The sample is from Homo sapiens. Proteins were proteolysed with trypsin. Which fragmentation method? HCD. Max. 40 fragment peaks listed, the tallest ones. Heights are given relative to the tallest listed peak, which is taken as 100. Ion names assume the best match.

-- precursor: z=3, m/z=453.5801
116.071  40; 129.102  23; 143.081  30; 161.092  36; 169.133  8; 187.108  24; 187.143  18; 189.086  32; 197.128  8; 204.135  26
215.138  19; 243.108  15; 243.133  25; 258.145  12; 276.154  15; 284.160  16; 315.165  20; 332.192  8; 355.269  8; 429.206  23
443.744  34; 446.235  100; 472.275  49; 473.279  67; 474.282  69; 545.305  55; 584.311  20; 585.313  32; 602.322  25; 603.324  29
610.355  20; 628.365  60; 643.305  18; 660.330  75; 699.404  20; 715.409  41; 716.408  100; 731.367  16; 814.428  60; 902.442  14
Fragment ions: {"y2": 204.135, "y3": 332.192, "y4": 446.235, "y5": 545.305, "y6": 660.330, "y7": 731.367, "b3": 355.269, "b6": 628.365, "b7": 699.404, "b8": 814.428, "y1-H2O": 129.102, "y2-NH3": 187.108, "y3-NH3": 315.165, "y4-NH3": 429.206, "y6-NH3": 643.305, "b3-H2O++": 169.133, "b6-H2O": 610.355, "internal LE-CO": 215.138, "internal NQ": 243.108, "internal LE": 243.133}
Top candidate: KLLESGADVNQGK (confident)
PTMs: none; Molecular formula: C57H99N17O21; Calculated mass: 1357.7201 Da; Bonds covered: 7 of 12; From protein: Ankyrin repeat and SOCS box protein 9 (ASB9, Q96DX5); Species: Homo sapiens; Measured neutral mass: 1357.718 Da; Residues whose order the peaks leave open: K1-L3, E4-G6, G12-K13